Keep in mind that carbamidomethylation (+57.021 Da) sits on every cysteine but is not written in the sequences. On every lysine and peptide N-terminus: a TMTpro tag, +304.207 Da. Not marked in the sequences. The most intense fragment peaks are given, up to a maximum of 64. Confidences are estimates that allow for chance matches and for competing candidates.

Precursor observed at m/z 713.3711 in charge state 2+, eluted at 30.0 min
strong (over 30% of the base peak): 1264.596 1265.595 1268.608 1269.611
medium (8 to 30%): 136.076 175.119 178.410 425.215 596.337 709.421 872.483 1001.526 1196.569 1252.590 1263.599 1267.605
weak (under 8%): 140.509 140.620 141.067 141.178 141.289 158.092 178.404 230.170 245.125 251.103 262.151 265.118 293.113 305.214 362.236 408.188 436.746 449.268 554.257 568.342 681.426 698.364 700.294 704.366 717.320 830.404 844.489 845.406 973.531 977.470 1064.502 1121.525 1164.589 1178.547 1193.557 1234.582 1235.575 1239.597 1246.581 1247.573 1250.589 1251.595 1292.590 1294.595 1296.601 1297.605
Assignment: GSFLYEYSR
Chance of being right: 99%
Theoretical neutral mass: 1424.7261 Da | Mass error: +1.1 ppm | Backbone bonds with an ion: 8 of 8 | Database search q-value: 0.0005 | Species: Bos taurus | Precursor neutral mass: 1424.728 Da | Termini: one end was not made by the enzyme
Peak identities: 136.08 [imm. Y], 158.09 [y1-NH3], 175.12 [y1], 245.13 [y2-NH3], 262.15 [y2], 305.21 [tag ion], 362.24 [b1], 408.19 [y3-NH3], 425.22 [y3], 449.27 [b2], 554.26 [y4], 568.34 [a3], 596.34 [b3], 681.43 [a4], 700.29 [y5-NH3], 704.37 [prec-H2O(2+)], 709.42 [b4], 717.32 [y5], 830.40 [y6], 844.49 [a5], 872.48 [b5], 973.53 [a6], 977.47 [y7], 1001.53 [b6], 1064.50 [y8], 1164.59 [b7]

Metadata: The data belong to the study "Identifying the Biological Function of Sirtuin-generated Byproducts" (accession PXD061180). This one is from Homo sapiens. Sample conditions: strain: HCT116; material: cell lysate; extract: soluble fraction after 48-58 °C heat gradient; multiplexed treatments: water control, O-acetyl-ADP-ribose, ADP-ribose, nicotinamide, NAD, AMP (1 mM each). Peptides were generated by digestion with trypsin. Fragmentation by HCD; spectra measured on Orbitrap Fusion Lumos.